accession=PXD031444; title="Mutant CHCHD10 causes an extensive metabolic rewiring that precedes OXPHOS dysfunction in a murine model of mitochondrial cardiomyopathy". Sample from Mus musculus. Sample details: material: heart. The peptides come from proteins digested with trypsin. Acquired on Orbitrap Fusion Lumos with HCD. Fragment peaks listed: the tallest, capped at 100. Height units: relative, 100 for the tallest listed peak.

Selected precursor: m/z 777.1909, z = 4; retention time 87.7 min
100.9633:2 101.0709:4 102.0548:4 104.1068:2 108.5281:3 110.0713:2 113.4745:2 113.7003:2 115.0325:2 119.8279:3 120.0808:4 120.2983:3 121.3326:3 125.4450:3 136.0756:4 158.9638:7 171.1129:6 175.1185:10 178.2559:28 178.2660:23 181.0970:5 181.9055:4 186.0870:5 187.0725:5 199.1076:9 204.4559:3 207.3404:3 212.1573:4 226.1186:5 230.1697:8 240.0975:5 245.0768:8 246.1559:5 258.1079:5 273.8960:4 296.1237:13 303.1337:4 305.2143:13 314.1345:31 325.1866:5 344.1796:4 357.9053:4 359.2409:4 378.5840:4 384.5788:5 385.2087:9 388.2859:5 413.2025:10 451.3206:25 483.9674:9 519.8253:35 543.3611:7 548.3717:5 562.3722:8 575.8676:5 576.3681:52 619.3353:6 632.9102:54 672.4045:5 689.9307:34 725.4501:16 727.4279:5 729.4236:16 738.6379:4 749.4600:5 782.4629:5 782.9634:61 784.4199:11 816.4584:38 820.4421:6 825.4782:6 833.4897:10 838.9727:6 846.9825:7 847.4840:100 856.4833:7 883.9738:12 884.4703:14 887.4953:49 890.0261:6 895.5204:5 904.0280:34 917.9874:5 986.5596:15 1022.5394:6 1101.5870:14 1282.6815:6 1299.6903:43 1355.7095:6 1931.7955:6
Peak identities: 175.1185 is y1; 246.1559 is y2; 359.2409 is y3; 543.3611 is y5; 672.4045 is y6; 729.4236 is y7; 816.4584 is y8; 887.4953 is y9; 986.5596 is y10; 1101.5870 is y11; 1299.6903 is y13; 519.8253 is b4^2+; 576.3681 is b5^2+; 632.9102 is b6^2+; 689.9307 is b7^2+; 725.4501 is b8^2+; 782.9634 is b9^2+; 847.4840 is b10^2+; 904.0280 is b11^2+; 838.9727 is b10-NH3^2+; 895.5204 is b11-NH3^2+; 171.1129 is int(VA); 181.0970 is int(PT-H2O); 186.0870 is int(NA); 187.0725 is int(AD); 199.1076 is int(PT); 240.0975 is int(GEA-H2O); 245.0768 is int(DE); 258.1079 is int(GEA); 296.1237 is int(PTD-H2O); 314.1345 is int(PTD); 413.2025 is int(PTDV); 102.0548 is imm. E; 305.2143 is intact tag
Matches:
- (tmtpro)-EK(tmtpro)TALINADELPTDVASGEALLAR 98%
Modified residues: a TMTpro tag on the N-terminus and a TMTpro tag on K2; Calculated mass: 3104.7214 Da; Mass error: +4.2 ppm; Bond coverage: 18 of 23; Source protein: Spectrin alpha chain, erythrocytic 1 (Spta1, P08032); Species: Mus musculus